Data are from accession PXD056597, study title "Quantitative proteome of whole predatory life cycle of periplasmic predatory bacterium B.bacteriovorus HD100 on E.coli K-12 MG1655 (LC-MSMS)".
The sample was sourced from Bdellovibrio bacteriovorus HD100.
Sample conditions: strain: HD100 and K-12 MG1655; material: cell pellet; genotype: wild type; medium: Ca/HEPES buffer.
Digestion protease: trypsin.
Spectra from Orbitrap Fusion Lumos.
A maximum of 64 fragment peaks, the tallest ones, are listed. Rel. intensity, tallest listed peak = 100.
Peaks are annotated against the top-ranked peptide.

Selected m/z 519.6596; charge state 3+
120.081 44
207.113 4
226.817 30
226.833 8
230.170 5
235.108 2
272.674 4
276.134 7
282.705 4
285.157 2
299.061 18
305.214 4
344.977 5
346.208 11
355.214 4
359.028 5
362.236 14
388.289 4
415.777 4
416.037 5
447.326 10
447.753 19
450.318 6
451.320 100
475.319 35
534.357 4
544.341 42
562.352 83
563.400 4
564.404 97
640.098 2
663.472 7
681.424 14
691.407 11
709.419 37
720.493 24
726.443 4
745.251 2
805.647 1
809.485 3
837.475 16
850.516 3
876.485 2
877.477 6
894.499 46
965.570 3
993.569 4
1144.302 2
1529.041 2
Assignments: 120.081: imm(F) | 207.113: int SF-CO | 235.108: int SF | 276.134: int FQ | 282.705: y2²⁺ | 285.157: int QGV | 305.214: cleaved tag | 362.236: b1 | 447.326: a2 | 451.320: y1 | 475.319: b2 | 534.357: a3 | 544.341: b3-H2O | 562.352: b3 | 564.404: y2 | 663.472: y3 | 681.424: a4 | 691.407: b4-H2O | 709.419: b4 | 720.493: y4 | 809.485: a5 | 837.475: b5 | 876.485: b6-H2O | 877.477: b6-NH3 | 894.499: b6 | 965.570: a7 | 993.569: b7
Putative IDs: {"[+304.2071]-GISFQGVIK[+304.2071]": "99%"}
Cleavages seen: 8 of 8
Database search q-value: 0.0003
Species: Bdellovibrio bacteriovorus
Neutral mass: 1555.957 Da